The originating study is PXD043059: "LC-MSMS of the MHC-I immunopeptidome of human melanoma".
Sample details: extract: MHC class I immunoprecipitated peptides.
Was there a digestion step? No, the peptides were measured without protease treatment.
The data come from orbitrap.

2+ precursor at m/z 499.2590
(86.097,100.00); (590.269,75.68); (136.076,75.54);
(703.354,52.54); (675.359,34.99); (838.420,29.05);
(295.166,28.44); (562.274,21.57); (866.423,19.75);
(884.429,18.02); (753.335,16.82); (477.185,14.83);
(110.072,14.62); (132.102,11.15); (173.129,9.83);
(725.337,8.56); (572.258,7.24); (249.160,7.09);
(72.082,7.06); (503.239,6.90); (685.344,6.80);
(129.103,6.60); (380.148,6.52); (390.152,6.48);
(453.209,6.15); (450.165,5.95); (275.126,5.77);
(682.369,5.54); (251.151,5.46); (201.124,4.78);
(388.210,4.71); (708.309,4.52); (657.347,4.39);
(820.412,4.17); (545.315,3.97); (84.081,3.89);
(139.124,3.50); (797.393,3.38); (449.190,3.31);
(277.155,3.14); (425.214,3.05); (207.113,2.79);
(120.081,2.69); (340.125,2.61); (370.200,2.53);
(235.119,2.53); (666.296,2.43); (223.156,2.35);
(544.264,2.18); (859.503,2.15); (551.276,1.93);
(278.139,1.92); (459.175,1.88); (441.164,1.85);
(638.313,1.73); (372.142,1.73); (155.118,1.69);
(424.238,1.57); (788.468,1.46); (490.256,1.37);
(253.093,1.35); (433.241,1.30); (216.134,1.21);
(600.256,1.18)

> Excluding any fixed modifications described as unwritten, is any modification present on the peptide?
Negative.

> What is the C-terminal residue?
Leucine or isoleucine [L/I].

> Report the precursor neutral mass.
Evaluating 2 × (m/z − 1.00728) gives 996.503 Da.

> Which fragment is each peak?
132.102 -> y1; 295.166 -> y2; 545.315 -> y4; 682.369 -> y5; 797.393 -> y6; 884.429 -> y7; 201.124 -> b2; 453.209 -> b4; 590.269 -> b5; 703.354 -> b6; 866.423 -> b7; 277.155 -> y2-H2O; 572.258 -> b5-H2O; 685.344 -> b6-H2O; 173.129 -> a2; 425.214 -> a4; 562.274 -> a5; 675.359 -> a6; 838.420 -> a7; 490.256 -> parent-H2O++; 223.156 -> int(HI-CO); 251.151 -> int(HI); 253.093 -> int(DH); 275.126 -> int(HH); 340.125 -> int(SDH); 388.210 -> int(HHI); 390.152 -> int(DHH); 477.185 -> int(SDHH); 503.239 -> int(DHHI); 551.276 -> int(HHIY); 86.097 -> imm. L/I; 110.072 -> imm. H; 136.076 -> imm. Y

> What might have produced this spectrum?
{"LSDHHIYL": "almost certain, 99%"}